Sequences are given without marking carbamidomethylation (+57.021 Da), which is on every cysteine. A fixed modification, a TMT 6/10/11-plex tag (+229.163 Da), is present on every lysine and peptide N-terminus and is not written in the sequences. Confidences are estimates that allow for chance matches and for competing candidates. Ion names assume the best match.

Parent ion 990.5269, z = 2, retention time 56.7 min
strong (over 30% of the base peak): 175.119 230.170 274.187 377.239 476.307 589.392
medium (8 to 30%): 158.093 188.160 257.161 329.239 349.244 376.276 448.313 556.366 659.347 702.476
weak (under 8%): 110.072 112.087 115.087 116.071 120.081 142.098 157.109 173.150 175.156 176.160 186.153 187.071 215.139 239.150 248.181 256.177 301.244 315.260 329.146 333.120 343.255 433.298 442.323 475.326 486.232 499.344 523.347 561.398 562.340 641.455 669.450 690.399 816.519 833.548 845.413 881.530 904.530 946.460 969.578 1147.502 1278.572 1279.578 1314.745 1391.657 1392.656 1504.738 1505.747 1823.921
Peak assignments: y1 +R 175.119, y2 +V 274.187, y6 659.347, y8 +GE 845.413, y9 +T 946.460, y11 +NW(diox) 1278.572, y12 +I 1391.657, y13 +L 1504.738, b1 +F 377.239, b2 +V 476.307, b3 +L 589.392, b4 +I 702.476, b5 +N 816.519, y1-18 157.109, y1-17 158.093, y2-18 256.177, y2-17 257.161, y4-17 486.232, y10-17 1147.502, a1 349.244, a2 448.313, a3 561.398, int GE 187.071, int VND 329.146, int NW(diox) 333.120, imm. R-17 112.087, imm. F 120.081, intact tag 230.170, y11 M+1 1279.578, y12 M+1 1392.656, y13 M+1 1505.747
Peptide matches:
1. FVLINW(diox)TGEGVNDVR (90%)
Modified residues: dioxidation on W6 | Monoisotopic mass: 1979.0315 Da | Mass error: +3.9 ppm | Matched intensity: 78% | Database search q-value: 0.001 | From protein: Drebrin-like protein (Dbnl, Q62418) | Residues: 79-93 | Protein's organism: Mus musculus | Precursor neutral mass: 1979.039 Da | Residues whose order the peaks leave open: G8-E9, G10-D13

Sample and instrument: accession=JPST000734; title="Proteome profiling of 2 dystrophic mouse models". The sample under study is from Mus musculus. The sample: strain: C57BL/6 background; material: tibialis anterior muscle; health: mixed: healthy and Duchenne muscular dystrophy models; multiplexed genotypes: wild type, mdx, mdx52 (3 mice each); fraction: IEF fraction 40. Protein digestion was performed with trypsin. Acquisition details: instrument Q Exactive, fragmentation HCD.